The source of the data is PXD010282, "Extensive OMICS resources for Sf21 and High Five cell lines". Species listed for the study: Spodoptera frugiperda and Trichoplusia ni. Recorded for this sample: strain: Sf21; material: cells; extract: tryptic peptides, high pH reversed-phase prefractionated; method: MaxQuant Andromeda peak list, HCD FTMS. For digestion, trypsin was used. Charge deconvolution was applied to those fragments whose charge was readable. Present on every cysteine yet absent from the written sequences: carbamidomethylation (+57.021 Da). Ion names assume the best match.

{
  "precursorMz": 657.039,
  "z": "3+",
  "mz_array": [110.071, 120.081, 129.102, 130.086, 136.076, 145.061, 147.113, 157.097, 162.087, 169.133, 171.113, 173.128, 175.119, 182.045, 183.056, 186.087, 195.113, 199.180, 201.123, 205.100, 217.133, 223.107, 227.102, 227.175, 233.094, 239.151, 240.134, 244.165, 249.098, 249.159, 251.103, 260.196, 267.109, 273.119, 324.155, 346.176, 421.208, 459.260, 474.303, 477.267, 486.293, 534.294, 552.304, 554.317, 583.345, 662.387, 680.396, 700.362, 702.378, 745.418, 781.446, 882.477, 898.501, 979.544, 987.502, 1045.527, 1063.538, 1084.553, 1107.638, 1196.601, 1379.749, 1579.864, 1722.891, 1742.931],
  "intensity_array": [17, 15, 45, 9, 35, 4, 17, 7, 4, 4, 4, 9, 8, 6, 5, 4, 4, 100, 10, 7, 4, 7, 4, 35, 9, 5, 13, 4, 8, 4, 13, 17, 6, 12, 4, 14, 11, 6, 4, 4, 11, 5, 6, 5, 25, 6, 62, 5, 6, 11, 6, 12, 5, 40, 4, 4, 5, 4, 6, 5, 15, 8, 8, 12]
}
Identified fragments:
y1-H2O	129.102
y1-NH3	130.086
imm(Y)	136.076
int SG	145.061
y1	147.113
int SI-CO	173.128
int GQ	186.087
int PP	195.113
a2	199.180
int SI	201.123
int YS-CO	223.107
int PE	227.102
b2	227.175
int YS	251.103
y2	260.196
int SGQ	273.119
int PPE	324.155
int PPPE	421.208
b4-H2O	459.260
b4	477.267
y4	486.293
int PPPEL	534.294
y5	583.345
y6-H2O	662.387
y6	680.396
y7	781.446
y9	979.544
y10	1107.638
y13	1379.749
y15	1579.864
y16	1742.931
Sequence: IIYSISGQKPTTPPPELK
Probability: 99%
Next best: none
Theoretical neutral mass: 1968.0932 Da
Share of listed intensity explained: 71%
Bond coverage: 12 of 17
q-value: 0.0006
Precursor neutral mass: 1968.095 Da